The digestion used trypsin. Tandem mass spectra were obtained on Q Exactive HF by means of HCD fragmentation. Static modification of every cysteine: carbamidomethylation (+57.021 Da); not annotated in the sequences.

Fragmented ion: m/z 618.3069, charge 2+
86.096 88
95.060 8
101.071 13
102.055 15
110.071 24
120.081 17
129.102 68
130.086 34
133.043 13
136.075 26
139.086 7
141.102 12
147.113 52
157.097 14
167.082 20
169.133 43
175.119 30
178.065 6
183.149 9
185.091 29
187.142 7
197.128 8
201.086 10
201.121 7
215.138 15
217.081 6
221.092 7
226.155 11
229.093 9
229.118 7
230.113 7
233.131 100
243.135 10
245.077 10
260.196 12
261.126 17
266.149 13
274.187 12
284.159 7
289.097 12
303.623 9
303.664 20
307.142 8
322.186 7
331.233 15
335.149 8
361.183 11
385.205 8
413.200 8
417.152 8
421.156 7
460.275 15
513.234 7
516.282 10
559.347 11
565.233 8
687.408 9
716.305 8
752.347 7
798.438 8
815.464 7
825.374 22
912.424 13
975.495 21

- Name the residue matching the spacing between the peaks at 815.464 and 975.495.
  Measured gap 160.031 versus residue mass 160.031: a match to cysteine (C) with carbamidomethylation.

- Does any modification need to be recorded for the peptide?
  Yes: oxidation on M1.

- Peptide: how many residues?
  10 residues.

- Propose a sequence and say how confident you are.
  {"M[Oxidation]ICQQVEAIK": 0.99}

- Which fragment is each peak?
  233.13 a(2) | 86.10 immonium L/I | 129.10 y(1)-H2O | 147.11 y(1) | 130.09 y(1)-NH3 | 975.50 y(8) | 261.13 b(2) | 102.06 immonium E | 331.23 y(3) | 460.28 y(4) | 133.04 immonium C(cam) | 101.07 immonium Q | 912.42 b(8)-CH4SO | 260.20 y(2) | 559.35 y(5) | 687.41 y(6) | 417.15 int. CQQ | 798.44 y(7)-NH3 | 197.13 b(2)-CH4SO | 815.46 y(7) | 421.16 b(3)

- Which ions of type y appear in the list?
  y1, y2, y3, y4, y5, y6, y7 and y8.

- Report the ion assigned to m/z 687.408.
  The ion at m/z 687.408 is y(6), corresponding to the last 6 residues (QVEAIK), charge 1+.

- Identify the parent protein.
  RANBP2-like and GRIP domain-containing protein 5/6 (RGPD5, Q99666, Homo sapiens), residues 813 to 822 (other genes whose proteins hold it: 2).